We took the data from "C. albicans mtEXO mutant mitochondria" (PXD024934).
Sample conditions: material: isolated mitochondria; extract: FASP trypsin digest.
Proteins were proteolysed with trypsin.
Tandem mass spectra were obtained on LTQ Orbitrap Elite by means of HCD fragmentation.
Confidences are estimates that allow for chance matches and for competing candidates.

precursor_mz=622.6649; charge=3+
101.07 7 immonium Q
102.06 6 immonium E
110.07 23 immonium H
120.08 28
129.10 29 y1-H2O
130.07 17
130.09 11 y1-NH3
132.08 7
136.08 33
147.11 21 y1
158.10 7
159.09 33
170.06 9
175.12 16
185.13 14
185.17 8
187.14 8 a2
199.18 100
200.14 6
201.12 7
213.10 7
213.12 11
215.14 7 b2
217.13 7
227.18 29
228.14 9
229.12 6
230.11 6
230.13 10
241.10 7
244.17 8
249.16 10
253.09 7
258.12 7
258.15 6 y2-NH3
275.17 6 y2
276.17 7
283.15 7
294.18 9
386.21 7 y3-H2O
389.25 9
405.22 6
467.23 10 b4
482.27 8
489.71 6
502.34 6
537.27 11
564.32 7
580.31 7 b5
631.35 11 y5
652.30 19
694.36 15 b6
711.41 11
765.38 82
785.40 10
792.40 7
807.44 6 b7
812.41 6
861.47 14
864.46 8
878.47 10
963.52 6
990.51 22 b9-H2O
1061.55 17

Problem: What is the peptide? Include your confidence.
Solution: TLHDININSNLNLEQK
Certainty: secure, 99%
Competing matches: nothing close

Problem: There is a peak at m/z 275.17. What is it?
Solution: m/z 275.17 is due to y2, that is, the last 2 residues (QK), charge 1+.

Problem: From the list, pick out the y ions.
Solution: y1, y2 and y5.

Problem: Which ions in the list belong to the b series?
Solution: b2, b4, b5, b6 and b7.

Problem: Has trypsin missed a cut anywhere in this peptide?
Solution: None were missed.